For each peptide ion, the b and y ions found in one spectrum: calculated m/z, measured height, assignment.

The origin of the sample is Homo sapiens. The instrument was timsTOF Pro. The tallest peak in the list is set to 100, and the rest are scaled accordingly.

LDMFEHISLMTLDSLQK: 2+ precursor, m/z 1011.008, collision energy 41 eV
590.314,56.93 (y5) / 703.398,49.76 (y6) / 804.446,100.00 (y7) / 1217.569,35.89 (b10) / 1318.617,22.01 (b11)

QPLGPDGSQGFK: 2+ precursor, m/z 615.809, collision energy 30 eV
294.181,47.49 (y2) / 339.203,66.16 (b3) / 351.203,63.62 (y3) / 479.261,39.89 (y4) / 566.293,50.49 (y5) /
608.304,45.46 (b6) / 623.315,22.73 (y6) / 738.342,31.81 (y7) / 835.394,63.13 (y8) / 892.416,100.00 (y9) /
1005.500,64.16 (y10) / 1102.553,11.61 (y11)

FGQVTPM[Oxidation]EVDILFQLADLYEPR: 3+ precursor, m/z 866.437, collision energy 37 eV
533.272,54.25 (b5) / 564.278,52.83 (y4) / 630.325,65.48 (b6) / 792.389,100.00 (y6) / 863.426,28.88 (y7) /
1104.568,54.25 (y9)

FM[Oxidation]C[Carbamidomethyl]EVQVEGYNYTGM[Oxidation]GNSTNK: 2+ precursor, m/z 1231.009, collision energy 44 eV
362.203,38.72 (y3) / 449.235,78.52 (y4) / 584.184,70.95 (b4) / 620.300,64.50 (y6) / 683.253,100.00 (b5) /
767.335,37.65 (y7) / 811.311,73.10 (b6) / 910.380,46.24 (b7) / 925.404,60.21 (y9) / 1039.422,65.58 (b8) /
1096.444,65.58 (b9) / 1373.550,58.06 (b11) / 1422.595,59.13 (y13) / 1536.613,33.33 (b12)

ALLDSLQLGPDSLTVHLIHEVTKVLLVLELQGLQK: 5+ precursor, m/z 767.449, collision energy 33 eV
275.171,66.85 (y2) / 298.213,52.83 (b3) / 388.255,20.23 (y3) / 413.239,67.43 (b4) / 445.277,32.59 (y4) /
500.271,23.03 (b5) / 570.853,79.79 (y10(2+)) / 573.336,96.04 (y5) / 613.356,65.72 (b6) / 627.395,64.06 (y11(2+)) /
686.420,70.21 (y6) / 741.414,100.00 (b7) / 791.501,44.38 (y14(2+)) / 815.462,60.11 (y7) / 841.035,54.49 (y15(2+)) /
854.498,43.26 (b8) / 911.520,88.18 (b9) / 928.546,42.14 (y8) / 974.086,33.72 (y17(2+)) / 1027.615,5.62 (y9) /
1030.628,26.42 (y18(2+)) / 1140.699,30.35 (y10) / 1253.783,23.60 (y11)

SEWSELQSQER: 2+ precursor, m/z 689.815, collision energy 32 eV
403.161,92.38 (b3) / 432.220,57.62 (y3) / 490.193,90.67 (b4) / 519.252,63.57 (y4) / 619.236,52.54 (b5) /
647.311,66.11 (y5) / 760.395,99.17 (y6) / 860.378,99.17 (b7) / 889.437,85.60 (y7) / 976.469,82.23 (y8) /
1162.549,100.00 (y9)

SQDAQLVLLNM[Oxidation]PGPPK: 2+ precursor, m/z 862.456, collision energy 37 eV
331.125,100.00 (b3) / 495.293,84.33 (y5) / 530.221,91.16 (b5) / 643.305,60.79 (b6) / 742.373,62.74 (b7) /
869.455,97.07 (y8) / 1081.607,47.07 (y10)

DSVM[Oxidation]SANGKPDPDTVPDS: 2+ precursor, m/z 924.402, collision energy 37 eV
318.130,62.84 (y3) / 778.304,34.28 (b8) / 1118.478,20.95 (b11) / 1399.634,45.70 (y14) / 1530.674,100.00 (b15)

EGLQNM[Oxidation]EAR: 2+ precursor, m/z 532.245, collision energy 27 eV
375.199,42.36 (y3) / 522.234,38.82 (y4) / 636.277,50.00 (y5) / 764.336,100.00 (y6) / 877.420,32.35 (y7) /
934.441,17.65 (y8)

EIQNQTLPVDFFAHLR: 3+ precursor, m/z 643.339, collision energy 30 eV
288.203,39.53 (y2) / 371.193,34.40 (b3) / 425.262,45.07 (y3) / 453.235,43.09 (y7(2+)) / 485.235,19.37 (b4) /
496.299,34.40 (y4) / 551.296,100.00 (y9(2+)) / 607.838,41.11 (y10(2+)) / 613.294,37.16 (b5) / 643.367,47.05 (y5) /
658.362,38.33 (y11(2+)) / 714.342,36.77 (b6) / 779.412,32.81 (y13(2+)) / 790.436,31.62 (y6) / 827.426,54.54 (b7) /
843.442,26.49 (y14(2+)) / 905.463,25.68 (y7) / 1004.531,23.72 (y8) / 1101.584,35.18 (y9)

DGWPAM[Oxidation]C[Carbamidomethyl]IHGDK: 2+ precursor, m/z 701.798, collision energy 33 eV
319.161,82.57 (y3) / 359.135,51.51 (b3) / 456.220,100.00 (y4) / 876.370,42.43 (y7) / 947.407,75.00 (y8) /
1044.460,38.65 (y9)